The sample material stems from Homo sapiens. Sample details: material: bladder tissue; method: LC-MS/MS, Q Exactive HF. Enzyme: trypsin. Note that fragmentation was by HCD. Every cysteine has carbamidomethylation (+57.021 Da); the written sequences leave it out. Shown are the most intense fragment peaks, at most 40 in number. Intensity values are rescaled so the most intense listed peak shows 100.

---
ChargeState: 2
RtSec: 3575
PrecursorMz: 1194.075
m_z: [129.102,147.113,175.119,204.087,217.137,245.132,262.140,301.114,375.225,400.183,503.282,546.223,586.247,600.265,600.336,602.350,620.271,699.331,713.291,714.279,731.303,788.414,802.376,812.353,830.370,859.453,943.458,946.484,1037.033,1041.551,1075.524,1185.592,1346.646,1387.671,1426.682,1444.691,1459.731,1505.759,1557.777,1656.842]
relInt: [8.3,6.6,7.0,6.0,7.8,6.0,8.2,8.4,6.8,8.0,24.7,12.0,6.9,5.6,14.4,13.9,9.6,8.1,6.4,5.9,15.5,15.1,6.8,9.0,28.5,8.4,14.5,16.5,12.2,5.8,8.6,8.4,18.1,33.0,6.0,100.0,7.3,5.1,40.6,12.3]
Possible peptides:
  MLGEDGQVIGPSQESAGEVGALDK: 99%
Modifications: none
Formula: C99H163N27O39S
Bond coverage: 15 of 23
Taxon: Homo sapiens
Annotation: y1-18 = 129.102; y1 = 147.113; a2 = 217.137; b2 = 245.132; y2 = 262.140; int(DGQ) = 301.114; y3 = 375.225; int(DGQV) = 400.183; y5 = 503.282; b5 = 546.223; int(PSQESA) = 600.265; y6 = 602.350; b7-18 = 713.291; b7-17 = 714.279; b7 = 731.303; y8 = 788.414; a8 = 802.376; b8-18 = 812.353; b8 = 830.370; y9 = 859.453; b9 = 943.458; y10 = 946.484; y11 = 1075.524; y14 = 1387.671; y15-18 = 1426.682; y15 = 1444.691; y16 = 1557.777; y17 = 1656.842